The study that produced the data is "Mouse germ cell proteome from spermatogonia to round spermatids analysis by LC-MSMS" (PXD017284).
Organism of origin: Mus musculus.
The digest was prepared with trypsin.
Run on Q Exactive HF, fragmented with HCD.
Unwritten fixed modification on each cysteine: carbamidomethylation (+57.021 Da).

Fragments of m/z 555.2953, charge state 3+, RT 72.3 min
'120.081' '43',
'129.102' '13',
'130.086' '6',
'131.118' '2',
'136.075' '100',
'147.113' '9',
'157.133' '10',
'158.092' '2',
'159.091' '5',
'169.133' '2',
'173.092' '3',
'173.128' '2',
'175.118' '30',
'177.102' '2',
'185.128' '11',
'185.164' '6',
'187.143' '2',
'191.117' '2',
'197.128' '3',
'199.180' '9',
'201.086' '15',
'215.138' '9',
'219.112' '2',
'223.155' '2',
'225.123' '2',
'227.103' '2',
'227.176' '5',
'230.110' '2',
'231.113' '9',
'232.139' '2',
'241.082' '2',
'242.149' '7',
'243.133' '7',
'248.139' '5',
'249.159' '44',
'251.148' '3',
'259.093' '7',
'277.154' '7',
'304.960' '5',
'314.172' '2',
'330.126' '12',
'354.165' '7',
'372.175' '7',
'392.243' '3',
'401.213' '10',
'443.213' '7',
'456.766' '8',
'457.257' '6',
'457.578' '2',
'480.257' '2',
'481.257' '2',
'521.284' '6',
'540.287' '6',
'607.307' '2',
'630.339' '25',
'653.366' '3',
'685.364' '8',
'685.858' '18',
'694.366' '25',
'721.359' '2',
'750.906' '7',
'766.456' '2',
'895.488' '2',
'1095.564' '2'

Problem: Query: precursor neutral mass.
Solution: 1662.864 Da, i.e. (m/z − 1.00728) × 3.

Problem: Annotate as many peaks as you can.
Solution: 175.118 (y1) | 401.213 (y3) | 392.243 (y6++) | 456.766 (y7++) | 521.284 (y8++) | 630.339 (y10++) | 694.366 (y11++) | 750.906 (y12++) | 277.154 (b2) | 158.092 (y1-NH3) | 540.287 (y4-NH3) | 653.366 (y5-NH3) | 766.456 (y6-NH3) | 895.488 (y7-NH3) | 685.364 (y11-H2O++) | 685.858 (y11-NH3++) | 249.159 (a2) | 173.092 (internal AE-CO) | 191.117 (internal FA-CO) | 199.180 (internal LI-CO) | 201.086 (internal AE) | 215.138 (internal EL-CO) | 219.112 (internal FA) | 225.123 (internal EL-H2O) | 227.103 (internal PE) | 227.176 (internal LI) | 241.082 (internal EE-H2O) | 242.149 (internal LQ) | 243.133 (internal EL) | 259.093 (internal EE) | 330.126 (internal AEE) | 354.165 (internal EEL-H2O) | 372.175 (internal EEL) | 443.213 (internal AEEL) | 120.081 (immonium F) | 136.075 (immonium Y)

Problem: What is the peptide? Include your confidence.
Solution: YLQFAEELIRPER (very high)

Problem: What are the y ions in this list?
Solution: y1, y3, y6, y7, y8, y10, y11 and y12.

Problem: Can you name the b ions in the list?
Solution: b2.